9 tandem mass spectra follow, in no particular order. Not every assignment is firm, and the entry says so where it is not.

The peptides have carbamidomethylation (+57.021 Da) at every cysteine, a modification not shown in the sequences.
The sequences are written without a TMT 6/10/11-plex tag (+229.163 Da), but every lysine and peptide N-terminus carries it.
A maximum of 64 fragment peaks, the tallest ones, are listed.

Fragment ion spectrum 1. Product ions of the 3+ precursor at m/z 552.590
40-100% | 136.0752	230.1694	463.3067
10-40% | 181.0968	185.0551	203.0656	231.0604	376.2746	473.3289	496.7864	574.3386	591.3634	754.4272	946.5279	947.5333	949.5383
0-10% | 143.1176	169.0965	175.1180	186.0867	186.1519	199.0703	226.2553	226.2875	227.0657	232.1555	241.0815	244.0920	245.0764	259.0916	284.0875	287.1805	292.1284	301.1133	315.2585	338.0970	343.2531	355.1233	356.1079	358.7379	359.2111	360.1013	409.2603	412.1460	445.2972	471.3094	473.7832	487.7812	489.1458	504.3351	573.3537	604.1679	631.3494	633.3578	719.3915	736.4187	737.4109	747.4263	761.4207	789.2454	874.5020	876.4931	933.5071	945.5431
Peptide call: not identified
Measured neutral mass: 1654.748 Da

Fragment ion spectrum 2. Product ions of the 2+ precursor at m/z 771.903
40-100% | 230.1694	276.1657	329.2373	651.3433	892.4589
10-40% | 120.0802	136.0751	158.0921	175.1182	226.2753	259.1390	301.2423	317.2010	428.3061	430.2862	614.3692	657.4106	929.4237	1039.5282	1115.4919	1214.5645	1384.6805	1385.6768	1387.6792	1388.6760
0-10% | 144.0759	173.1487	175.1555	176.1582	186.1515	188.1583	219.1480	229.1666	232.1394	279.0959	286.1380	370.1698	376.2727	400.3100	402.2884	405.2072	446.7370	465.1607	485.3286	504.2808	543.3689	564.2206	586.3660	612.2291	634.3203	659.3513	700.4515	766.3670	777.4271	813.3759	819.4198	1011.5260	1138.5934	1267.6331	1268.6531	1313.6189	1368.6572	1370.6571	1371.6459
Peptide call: unknown
Measured neutral mass: 1541.791 Da

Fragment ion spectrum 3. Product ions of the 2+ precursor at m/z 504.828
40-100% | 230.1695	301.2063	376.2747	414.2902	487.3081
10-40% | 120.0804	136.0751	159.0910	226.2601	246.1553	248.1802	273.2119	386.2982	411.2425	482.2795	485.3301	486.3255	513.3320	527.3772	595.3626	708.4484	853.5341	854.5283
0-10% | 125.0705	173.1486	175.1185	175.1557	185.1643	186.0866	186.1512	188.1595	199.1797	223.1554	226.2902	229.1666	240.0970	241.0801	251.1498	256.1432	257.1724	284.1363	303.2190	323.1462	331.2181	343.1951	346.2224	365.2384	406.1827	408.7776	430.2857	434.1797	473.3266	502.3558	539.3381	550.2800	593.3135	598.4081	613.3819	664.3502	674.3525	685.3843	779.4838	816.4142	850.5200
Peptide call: ALLHGLR, very low
Measured neutral mass: 1007.641 Da
Ion assignments: 175.1185 is y1 | 230.1695 is whole tag | 273.2119 is a1 | 301.2063 is b1 | 386.2982 is a2 | 414.2902 is b2 | 482.2795 is y4 | 527.3772 is b3 | 595.3626 is y5 | 708.4484 is y6

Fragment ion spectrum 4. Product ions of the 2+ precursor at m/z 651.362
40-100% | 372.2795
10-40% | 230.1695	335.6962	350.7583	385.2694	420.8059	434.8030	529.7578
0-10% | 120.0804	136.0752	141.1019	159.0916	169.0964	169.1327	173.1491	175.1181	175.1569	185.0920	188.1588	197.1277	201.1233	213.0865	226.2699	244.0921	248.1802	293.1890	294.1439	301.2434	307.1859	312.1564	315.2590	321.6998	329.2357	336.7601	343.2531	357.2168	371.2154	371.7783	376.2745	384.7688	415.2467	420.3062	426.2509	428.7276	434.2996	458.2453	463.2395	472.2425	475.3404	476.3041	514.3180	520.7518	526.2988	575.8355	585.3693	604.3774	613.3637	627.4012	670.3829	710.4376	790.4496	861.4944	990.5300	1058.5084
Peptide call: no confident match
Measured neutral mass: 1300.709 Da

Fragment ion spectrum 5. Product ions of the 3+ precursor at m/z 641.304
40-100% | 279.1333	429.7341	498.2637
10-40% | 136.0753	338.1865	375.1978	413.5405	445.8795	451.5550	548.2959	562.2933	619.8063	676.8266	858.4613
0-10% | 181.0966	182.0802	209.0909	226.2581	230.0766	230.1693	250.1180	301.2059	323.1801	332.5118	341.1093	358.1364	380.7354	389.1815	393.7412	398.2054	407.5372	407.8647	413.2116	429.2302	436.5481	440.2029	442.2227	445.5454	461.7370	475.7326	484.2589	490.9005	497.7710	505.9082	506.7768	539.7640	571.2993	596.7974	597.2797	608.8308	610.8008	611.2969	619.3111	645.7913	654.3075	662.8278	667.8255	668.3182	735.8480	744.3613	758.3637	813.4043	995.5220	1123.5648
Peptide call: no confident match
Measured neutral mass: 1920.890 Da

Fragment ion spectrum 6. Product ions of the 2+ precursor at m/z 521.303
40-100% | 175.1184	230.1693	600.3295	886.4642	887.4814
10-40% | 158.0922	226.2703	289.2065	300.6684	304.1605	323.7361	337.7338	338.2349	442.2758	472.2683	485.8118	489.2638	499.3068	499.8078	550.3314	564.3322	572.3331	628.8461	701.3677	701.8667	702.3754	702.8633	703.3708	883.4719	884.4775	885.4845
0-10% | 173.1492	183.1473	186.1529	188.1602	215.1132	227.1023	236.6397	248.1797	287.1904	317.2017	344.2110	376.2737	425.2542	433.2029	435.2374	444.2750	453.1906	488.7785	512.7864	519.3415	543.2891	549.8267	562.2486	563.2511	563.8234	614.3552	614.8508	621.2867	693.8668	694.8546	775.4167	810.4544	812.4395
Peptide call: GGQQPLGR, medium
Measured neutral mass: 1040.591 Da
Ion assignments: 158.0922 is y1-NH3 | 175.1184 is y1 | 215.1132 is y2-NH3 | 230.1693 is whole tag | 287.1904 is b1 | 344.2110 is b2 | 425.2542 is y4-NH3 | 442.2758 is y4 | 444.2750 is a3 | 472.2683 is b3 | 512.7864 is parent-NH3^2+ | 572.3331 is a4 | 600.3295 is b4 | 810.4544 is b6

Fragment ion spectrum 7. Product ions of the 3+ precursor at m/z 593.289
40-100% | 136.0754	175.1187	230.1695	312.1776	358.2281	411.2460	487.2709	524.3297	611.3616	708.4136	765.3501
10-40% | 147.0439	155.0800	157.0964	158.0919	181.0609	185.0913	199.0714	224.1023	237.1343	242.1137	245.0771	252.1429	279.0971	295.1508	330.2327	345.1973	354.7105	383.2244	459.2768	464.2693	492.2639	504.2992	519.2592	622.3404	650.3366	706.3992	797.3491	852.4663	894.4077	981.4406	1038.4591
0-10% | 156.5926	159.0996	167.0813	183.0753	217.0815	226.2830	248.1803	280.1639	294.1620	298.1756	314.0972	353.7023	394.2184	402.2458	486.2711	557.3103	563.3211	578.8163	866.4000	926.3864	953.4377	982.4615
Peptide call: none found
Measured neutral mass: 1776.845 Da

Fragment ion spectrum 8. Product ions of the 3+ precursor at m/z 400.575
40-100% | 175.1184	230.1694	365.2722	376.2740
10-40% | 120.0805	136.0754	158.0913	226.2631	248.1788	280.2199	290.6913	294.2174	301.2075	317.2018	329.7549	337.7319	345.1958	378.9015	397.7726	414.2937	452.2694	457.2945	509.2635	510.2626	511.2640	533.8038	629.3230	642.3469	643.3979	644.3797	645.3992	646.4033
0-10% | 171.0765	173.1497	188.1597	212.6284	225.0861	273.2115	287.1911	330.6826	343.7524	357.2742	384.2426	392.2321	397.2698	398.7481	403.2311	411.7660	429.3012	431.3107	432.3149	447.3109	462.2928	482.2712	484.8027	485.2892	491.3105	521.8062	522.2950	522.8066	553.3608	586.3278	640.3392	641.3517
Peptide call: no reliable match
Measured neutral mass: 1198.703 Da

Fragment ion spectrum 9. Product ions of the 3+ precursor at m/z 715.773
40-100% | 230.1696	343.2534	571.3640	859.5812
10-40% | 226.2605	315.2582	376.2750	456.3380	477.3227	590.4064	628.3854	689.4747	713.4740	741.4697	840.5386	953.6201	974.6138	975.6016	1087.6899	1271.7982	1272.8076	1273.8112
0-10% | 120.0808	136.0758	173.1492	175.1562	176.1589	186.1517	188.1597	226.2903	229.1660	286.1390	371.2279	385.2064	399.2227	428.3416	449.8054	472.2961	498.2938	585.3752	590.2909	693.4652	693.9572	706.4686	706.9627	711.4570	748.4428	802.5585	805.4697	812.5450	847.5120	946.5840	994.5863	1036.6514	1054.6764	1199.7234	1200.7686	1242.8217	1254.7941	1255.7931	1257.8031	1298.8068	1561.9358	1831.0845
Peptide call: LEIYVVTAEGLRPVK, medium
Measured neutral mass: 2144.297 Da
Ion assignments: 136.0758 is Y immonium | 230.1696 is whole tag | 315.2582 is a1 | 343.2534 is b1 | 376.2750 is y1 | 449.8054 is y6^2+ | 472.2961 is b2 | 585.3752 is b3 | 748.4428 is b4 | 847.5120 is b5 | 946.5840 is b6 | 1199.7234 is y9 | 1298.8068 is y10

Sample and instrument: Sample: Homo sapiens. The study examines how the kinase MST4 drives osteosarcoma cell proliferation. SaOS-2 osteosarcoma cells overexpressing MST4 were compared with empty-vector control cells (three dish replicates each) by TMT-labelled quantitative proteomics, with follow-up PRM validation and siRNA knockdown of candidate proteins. Sample conditions: strain: SaOS-2; material: osteosarcoma cells; tmt mix: MST4 overexpression and empty vector control, three replicates each. Cleavage enzyme: trypsin. Fragment spectra were generated by HCD and measured on Orbitrap Fusion.